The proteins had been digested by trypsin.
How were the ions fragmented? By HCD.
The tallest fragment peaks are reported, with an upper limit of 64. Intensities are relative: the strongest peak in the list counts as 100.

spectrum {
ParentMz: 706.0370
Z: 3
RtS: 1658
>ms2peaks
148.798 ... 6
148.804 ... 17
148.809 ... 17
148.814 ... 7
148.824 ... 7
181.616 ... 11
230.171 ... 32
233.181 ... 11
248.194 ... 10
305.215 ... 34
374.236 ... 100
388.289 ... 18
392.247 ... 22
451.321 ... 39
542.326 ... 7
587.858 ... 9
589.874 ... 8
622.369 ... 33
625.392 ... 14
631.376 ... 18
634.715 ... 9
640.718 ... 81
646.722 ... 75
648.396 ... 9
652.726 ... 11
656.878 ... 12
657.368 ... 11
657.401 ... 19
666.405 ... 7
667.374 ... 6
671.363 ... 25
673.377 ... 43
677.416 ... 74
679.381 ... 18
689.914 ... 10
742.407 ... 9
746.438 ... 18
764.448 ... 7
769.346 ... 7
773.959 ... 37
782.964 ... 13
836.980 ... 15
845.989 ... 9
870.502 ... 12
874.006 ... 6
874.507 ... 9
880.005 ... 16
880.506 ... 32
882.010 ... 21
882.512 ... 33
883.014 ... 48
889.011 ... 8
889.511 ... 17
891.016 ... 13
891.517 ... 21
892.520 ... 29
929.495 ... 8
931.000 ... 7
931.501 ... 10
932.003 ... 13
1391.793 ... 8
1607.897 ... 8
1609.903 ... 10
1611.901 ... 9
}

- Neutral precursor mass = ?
  2115.089 Da, obtained as 3 × (m/z − 1.00728).

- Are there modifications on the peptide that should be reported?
  Yes. To be listed: a TMTpro tag on the N-terminus, phosphorylation on S1, a TMTpro tag on K6, phosphorylation on S7 and a TMTpro tag on K10.

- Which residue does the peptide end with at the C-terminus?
  Lysine, i.e. K.

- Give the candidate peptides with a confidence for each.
  #1 (+304.21)-S(+79.97)PAEAK(+304.21)S(+79.97)PEK(+304.21) [firm]

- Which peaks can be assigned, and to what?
  677.416: y3 | 673.377: p-98(3+) | 451.321: y1 | 773.959: y9-98(2+) | 305.215: tag ion | 671.363: b4-98 | 746.438: y4-98 | 625.392: y6-98(2+) | 689.914: y7-98(2+) | 742.407: b5-98 | 587.858: b6-98(2+) | 589.874: y5-98(2+) | 542.326: b3-98 | 769.346: b4